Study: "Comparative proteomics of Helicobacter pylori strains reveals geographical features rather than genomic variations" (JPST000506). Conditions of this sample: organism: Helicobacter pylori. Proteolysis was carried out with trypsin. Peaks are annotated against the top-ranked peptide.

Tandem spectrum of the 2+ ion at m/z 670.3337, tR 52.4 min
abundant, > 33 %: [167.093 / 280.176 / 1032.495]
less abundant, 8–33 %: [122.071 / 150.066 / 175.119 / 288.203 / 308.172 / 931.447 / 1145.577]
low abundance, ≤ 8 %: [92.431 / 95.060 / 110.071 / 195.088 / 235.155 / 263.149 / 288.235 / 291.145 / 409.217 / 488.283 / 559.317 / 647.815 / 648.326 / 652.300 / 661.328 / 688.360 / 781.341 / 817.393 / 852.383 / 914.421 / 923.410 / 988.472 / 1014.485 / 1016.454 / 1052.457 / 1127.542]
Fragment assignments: y1 at 175.12, y2 at 288.20, y4 at 488.28, y5 at 559.32, y6 at 688.36, y7 at 817.39, y8 at 931.45, y9 at 1032.50, y10 at 1145.58, b2 at 308.17, b3 at 409.22, b5 at 652.30, b6 at 781.34, b7 at 852.38, b8 at 923.41, b9 at 1052.46, y8-NH3 at 914.42, y9-H2O at 1014.49, a1 at 167.09, a2 at 280.18, precursor-H2O²⁺ at 661.33, imm H at 110.07
Assignment: H(cam)LTNEEAAEIR
P(correct): 75%
Lower-ranked matches: (cam)-HLTNEEAAEIR 15%
Precursor neutral mass: 1338.653 Da